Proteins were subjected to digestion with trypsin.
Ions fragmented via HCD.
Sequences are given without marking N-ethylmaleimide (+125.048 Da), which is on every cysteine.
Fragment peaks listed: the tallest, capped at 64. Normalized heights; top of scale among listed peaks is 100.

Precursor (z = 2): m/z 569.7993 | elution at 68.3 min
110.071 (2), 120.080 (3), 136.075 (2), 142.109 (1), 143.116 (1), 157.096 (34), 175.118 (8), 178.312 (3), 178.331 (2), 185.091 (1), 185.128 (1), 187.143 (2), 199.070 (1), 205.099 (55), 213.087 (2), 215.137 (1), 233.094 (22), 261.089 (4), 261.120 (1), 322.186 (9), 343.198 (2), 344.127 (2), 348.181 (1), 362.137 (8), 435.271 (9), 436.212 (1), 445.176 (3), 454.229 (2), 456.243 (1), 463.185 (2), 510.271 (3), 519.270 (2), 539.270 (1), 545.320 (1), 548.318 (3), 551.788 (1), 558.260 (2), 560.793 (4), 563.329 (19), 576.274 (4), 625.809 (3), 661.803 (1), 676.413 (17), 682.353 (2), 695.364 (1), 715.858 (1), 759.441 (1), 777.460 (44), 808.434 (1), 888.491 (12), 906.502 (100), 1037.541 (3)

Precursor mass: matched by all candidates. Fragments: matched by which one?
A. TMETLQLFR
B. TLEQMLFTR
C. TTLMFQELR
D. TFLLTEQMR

Answer A: TMETLQLFR.

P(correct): 0.99
Ion assignments:
mz,ion
120.080,imm(F)
175.118,y1
187.143,TL-CO internal
205.099,a2
215.137,TL internal
233.094,b2
261.089,ME internal
322.186,y2
343.198,TLQ internal
344.127,b3-H2O
362.137,b3
435.271,y3
445.176,b4-H2O
463.185,b4
510.271,y8-H2O²⁺
519.270,y8²⁺
545.320,y4-H2O
558.260,b5-H2O
560.793,parent-H2O²⁺
563.329,y4
576.274,b5
676.413,y5
777.460,y6
888.491,y7-H2O
906.502,y7
1037.541,y8